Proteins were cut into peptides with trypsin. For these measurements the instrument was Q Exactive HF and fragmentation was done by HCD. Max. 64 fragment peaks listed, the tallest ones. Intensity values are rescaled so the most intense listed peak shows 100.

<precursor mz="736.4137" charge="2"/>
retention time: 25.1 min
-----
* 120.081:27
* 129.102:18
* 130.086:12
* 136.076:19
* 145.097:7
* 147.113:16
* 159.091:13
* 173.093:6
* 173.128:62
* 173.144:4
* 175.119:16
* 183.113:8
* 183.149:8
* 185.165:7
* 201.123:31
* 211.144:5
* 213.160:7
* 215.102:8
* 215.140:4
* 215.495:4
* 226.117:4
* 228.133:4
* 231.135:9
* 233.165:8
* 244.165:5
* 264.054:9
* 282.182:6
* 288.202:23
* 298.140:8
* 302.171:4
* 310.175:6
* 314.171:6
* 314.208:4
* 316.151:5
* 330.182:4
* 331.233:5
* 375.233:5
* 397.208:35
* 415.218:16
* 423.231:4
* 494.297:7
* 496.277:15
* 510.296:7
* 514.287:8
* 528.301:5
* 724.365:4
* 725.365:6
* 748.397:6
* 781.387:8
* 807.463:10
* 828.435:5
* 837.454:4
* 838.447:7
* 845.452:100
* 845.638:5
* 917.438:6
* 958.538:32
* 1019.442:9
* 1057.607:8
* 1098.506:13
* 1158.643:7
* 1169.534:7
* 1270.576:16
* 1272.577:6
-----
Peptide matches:
1) VDVTVIPPFTDIR (moderate, 75%)
2) VDVTVIPPFTDLR (very low, 20%)
Fragment ions under the best match:
120.081 → F immonium
173.128 → int VT-CO
175.119 → y1
183.113 → int VT-H2O
183.149 → int IP-CO
185.165 → int VI-CO
201.123 → int VT
211.144 → int IP
213.160 → int VI
215.102 → b2
288.202 → y2
298.140 → int DVT-H2O
314.171 → b3
314.208 → int TVI
316.151 → int DVT
397.208 → b4-H2O
415.218 → b4
423.231 → y7^2
496.277 → b5-H2O
514.287 → b5
748.397 → y6
845.452 → y7
958.538 → y8
1057.607 → y9
1158.643 → y10